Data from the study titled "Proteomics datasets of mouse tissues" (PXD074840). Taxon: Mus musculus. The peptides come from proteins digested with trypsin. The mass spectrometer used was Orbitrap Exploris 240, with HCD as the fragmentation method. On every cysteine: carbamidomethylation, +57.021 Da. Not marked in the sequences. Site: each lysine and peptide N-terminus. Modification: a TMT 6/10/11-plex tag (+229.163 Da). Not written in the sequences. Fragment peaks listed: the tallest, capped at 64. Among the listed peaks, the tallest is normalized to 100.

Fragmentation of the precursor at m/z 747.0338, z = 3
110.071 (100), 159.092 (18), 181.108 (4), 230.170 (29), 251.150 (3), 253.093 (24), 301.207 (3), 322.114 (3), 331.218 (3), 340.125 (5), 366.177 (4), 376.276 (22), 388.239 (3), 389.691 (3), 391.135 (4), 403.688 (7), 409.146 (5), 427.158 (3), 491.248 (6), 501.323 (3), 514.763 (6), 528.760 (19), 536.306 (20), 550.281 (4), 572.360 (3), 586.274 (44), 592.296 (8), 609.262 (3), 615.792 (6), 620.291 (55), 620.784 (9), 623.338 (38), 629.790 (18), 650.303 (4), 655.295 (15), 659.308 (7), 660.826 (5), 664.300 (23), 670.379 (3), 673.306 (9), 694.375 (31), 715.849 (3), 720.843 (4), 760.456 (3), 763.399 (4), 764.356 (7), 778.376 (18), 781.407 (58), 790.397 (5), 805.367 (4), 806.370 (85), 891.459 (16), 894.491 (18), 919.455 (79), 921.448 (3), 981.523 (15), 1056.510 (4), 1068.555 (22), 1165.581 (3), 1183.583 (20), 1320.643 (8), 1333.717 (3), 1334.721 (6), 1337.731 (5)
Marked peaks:
376.28 y1 +K
536.31 y2 +C
623.34 y3 +S
694.38 y4 +A
781.41 y5 +S
894.49 y6 +L
981.52 y7 +S
1068.56 y8 +S
1183.58 y9 +D
592.30 y9++
1320.64 y10 +H
660.83 y10++
331.22 b1 +T
491.25 b2 +C
620.29 b3 +E
806.37 b4 +W
919.46 b5 +I
1056.51 b6 +H
528.76 b6++
586.27 b7++ +D
629.79 b8++ +S
673.31 b9++ +S
763.40 y5-H2O
1165.58 y9-H2O
620.78 b8-H2O++
664.30 b9-H2O++
720.84 b10-H2O++
764.36 b11-H2O++
778.38 a4
891.46 a5
251.15 int. IH
253.09 int. HD
322.11 int. HDS-H2O
340.13 int. HDS
366.18 int. IHD
427.16 int. HDSS
110.07 imm. H
159.09 imm. W
230.17 intact tag
Peptide call: TCEWIHDSSLSASCK
Estimated confidence: very strong
Runners-up: none
Molecular formula: C89[13C]8H153N23[15N]2O31S2; Monoisotopic mass: 2238.0815 Da; Precursor mass error: -0.9 ppm; Explained intensity: 89%; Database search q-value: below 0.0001; Protein: Prosaposin (Psap, Q61207); Taxon: Mus musculus; Observed mass: 2238.080 Da